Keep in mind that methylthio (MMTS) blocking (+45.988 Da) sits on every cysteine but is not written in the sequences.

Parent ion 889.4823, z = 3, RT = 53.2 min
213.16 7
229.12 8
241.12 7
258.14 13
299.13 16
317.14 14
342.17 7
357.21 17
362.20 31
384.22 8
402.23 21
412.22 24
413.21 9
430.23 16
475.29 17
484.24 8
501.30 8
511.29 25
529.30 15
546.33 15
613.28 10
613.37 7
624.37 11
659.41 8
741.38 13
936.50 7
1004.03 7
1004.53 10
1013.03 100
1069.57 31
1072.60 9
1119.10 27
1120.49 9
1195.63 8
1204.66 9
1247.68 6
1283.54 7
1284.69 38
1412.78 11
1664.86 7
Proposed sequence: TASGIVLPETAAE(me)KPDQGEVLAIGTGK (20%) / TASGIVLPE(me)TAAEKPDQGEVLAIGTGK (20%)
The peaks do not settle the modification site.
Measured neutral mass: 2665.425 Da
Marked peaks (best match): int. IV 213.16, int. EV 229.12, int. SGI 258.14, b4-18 299.13, b4 317.14, int. SGIV 357.21, y4 362.20, a5 402.23, b5-18 412.22, b5 430.23, y5 475.29, int. E(me)KPD 484.24, a6 501.30, b6-18 511.29, b6 529.30, y6 546.33, int. PETAAE(me) 613.28, b7-18 624.37, y7 659.41, y20-18^2 1004.03, b20^2 1004.53, y20^2 1013.03, y21^2 1069.57, y11 1072.60, y22^2 1119.10, y24-17^2 1195.63, y25^2 1247.68, y13 1284.69, y14 1412.78

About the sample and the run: The protease used was trypsin. The mass spectrometer used for acquisition was Q Exactive.